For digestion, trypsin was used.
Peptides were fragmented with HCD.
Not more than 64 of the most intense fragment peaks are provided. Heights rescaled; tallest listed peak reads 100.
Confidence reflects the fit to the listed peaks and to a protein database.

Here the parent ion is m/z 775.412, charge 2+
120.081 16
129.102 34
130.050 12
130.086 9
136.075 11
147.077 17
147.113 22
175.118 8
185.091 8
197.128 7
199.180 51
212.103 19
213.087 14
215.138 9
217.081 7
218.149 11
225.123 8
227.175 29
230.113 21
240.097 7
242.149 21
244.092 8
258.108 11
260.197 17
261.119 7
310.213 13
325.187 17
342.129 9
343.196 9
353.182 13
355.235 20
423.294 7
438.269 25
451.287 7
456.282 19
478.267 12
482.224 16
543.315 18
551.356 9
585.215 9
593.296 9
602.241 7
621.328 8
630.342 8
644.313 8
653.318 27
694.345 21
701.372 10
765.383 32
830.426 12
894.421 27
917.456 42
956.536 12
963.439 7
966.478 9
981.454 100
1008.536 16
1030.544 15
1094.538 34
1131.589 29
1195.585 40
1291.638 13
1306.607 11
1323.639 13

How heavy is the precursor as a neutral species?
1548.809 Da; that is (m/z − 1.00728) times 2.

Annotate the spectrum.
147.11 = y1, 218.15 = y2, 478.27 = y4, 593.30 = y5, 694.35 = y6, 765.38 = y7, 894.42 = y8, 981.45 = y9, 1094.54 = y10, 1195.59 = y11, 1323.64 = y12, 227.18 = b2, 355.24 = b3, 456.28 = b4, 129.10 = y1-H2O, 130.09 = y1-NH3, 630.34 = y6-CH4SO, 830.43 = y8-CH4SO, 917.46 = y9-CH4SO, 963.44 = y9-H2O, 482.22 = y9-H2O^2, 1030.54 = y10-CH4SO, 1131.59 = y11-CH4SO, 1306.61 = y12-NH3, 653.32 = y12-H2O^2, 438.27 = b4-H2O, 551.36 = b5-H2O, 199.18 = a2, 197.13 = int TL-H2O, 212.10 = int QT-H2O, 215.14 = int TL, 217.08 = int SE, 230.11 = int QT, 242.15 = int LQ, 325.19 = int LQT-H2O, 343.20 = int LQT

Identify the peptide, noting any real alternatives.
LLQTLSEATDM(ox)LAK
Confidence: near certain
Also possible: n/a